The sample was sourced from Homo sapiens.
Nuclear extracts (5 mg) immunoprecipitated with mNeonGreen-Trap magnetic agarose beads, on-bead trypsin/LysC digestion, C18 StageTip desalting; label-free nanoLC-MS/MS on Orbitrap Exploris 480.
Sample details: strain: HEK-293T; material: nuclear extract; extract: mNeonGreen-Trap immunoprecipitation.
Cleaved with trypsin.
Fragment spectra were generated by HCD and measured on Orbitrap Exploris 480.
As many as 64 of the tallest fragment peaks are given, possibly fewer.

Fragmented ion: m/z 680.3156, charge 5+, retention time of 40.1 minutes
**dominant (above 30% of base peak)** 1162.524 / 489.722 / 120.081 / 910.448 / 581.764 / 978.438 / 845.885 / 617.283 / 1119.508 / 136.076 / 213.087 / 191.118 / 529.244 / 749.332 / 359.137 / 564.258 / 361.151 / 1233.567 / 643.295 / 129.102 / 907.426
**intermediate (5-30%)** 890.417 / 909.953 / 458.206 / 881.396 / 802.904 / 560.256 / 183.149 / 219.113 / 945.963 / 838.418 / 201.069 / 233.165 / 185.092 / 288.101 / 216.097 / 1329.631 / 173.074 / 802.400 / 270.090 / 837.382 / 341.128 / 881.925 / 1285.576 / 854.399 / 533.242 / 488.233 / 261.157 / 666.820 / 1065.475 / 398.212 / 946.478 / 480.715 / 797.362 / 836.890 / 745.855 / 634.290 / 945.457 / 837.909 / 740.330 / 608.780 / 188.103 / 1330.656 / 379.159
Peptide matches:
1) YSQPATSTHSPQPDPLPCSAVAPSPGSDSHHGGK, probability 90%
Modified residues: none; Calculated mass: 3396.5429 Da; Mass error: -0.4 ppm; Share of listed intensity explained: 65%; Cleavages seen: 14 of 33; Organism: Homo sapiens; Stretches of unproven order: Y1-Q3, P4-Q12, P13-D14, P15-L16, S19-A20, G26-H30, G32-K34
Assignments: 261.16 y3, 398.21 y4, 881.40 y9, 978.44 y10, 489.72 y10^2, 1065.48 y11, 533.24 y11^2, 1162.52 y12, 581.76 y12^2, 1233.57 y13, 617.28 y13^2, 666.82 y14^2, 745.86 y16^2, 797.36 y17^2, 845.89 y18^2, 564.26 y18^3, 379.16 b3, 1285.58 b12, 643.30 b12^2, 749.33 b14^2, 854.40 b16^2, 129.10 y1-H2O, 480.72 y10-H2O^2, 608.78 y13-NH3^2, 836.89 y18-H2O^2, 837.38 y18-NH3^2, 361.15 b3-H2O, 458.21 b4-H2O, 529.24 b5-H2O, 634.29 b12-H2O^2, 740.33 b14-H2O^2, 173.07 internal PC-CO, 185.09 internal SP, 188.10 internal SQ-CO, 201.07 internal PC, 213.09 internal PD, 216.10 internal SQ, 270.09 internal PCS-H2O, 288.10 internal PCS, 359.14 internal PCSA, 136.08 imm(Y)